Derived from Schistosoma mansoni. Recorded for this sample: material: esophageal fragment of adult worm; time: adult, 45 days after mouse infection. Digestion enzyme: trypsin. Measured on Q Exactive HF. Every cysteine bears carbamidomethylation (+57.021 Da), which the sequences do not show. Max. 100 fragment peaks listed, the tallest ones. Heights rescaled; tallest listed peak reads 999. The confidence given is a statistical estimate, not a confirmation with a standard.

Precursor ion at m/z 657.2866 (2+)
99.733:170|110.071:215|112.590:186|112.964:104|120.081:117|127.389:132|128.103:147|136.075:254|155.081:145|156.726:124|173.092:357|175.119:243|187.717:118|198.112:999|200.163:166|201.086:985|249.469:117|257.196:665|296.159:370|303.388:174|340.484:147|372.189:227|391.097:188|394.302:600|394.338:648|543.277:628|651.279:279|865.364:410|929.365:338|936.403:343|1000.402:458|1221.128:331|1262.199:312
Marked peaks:
m/z 201.086: b2
m/z 1000.402: y8
m/z 865.364: y7-CH4SO
m/z 296.159: b3-H2O
m/z 173.092: a2
m/z 936.403: y8-CH4SO
m/z 929.365: y7
m/z 651.279: y5
m/z 136.075: Imm-Y
m/z 372.189: y3-NH3
Match: EAIADYDM(+15.99)QNK
Confidence: fairly confident, 90%
Modifications: oxidation on M8 | Calculated mass: 1312.5605 Da | Precursor mass error: -1.4 ppm | Organism: Schistosoma mansoni